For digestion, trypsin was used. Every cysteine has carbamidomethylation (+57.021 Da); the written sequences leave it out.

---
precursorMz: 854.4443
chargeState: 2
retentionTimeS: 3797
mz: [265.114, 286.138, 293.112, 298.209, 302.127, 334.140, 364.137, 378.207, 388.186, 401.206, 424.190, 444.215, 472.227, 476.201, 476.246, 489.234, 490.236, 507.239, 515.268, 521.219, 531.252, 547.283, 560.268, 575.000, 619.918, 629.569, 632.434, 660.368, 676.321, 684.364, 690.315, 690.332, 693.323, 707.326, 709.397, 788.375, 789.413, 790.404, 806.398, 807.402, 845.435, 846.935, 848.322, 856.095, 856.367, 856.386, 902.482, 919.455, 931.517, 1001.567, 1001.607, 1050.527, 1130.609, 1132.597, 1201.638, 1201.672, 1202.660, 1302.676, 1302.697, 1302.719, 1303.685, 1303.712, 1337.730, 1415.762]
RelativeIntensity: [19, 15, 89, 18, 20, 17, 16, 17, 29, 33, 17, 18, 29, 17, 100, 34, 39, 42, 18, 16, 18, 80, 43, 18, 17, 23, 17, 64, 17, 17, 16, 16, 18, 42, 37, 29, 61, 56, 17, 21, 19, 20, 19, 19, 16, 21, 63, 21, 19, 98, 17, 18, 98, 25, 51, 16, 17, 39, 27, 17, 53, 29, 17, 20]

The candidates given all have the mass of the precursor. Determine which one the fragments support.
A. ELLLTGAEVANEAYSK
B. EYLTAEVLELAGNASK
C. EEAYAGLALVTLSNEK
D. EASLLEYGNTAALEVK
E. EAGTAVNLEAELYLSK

Answer: B, EYLTAEVLELAGNASK. Counting the matched b and y ions gives 0 for A, 14 for B, 0 for C, 3 for D and 0 for E.

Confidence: 99%
Annotation:
* 265.11 = a2+
* 293.11 = b2+
* 378.21 = a3+
* 388.19 = b3-H2O+
* 401.21 = TAEV internal
* 476.25 = y5+
* 489.23 = b4-H2O+
* 507.24 = b4+
* 547.28 = y6+
* 560.27 = b5-H2O+
* 660.37 = y7+
* 707.33 = b6+
* 788.38 = b7-H2O+
* 789.41 = y8+
* 806.40 = b7+
* 845.44 = prec-H2O++
* 902.48 = y9+
* 1001.57 = y10+
* 1130.61 = y11+
* 1201.64 = y12+
* 1302.70 = y13+
* 1303.71 = y13+ iso1
* 1415.76 = y14+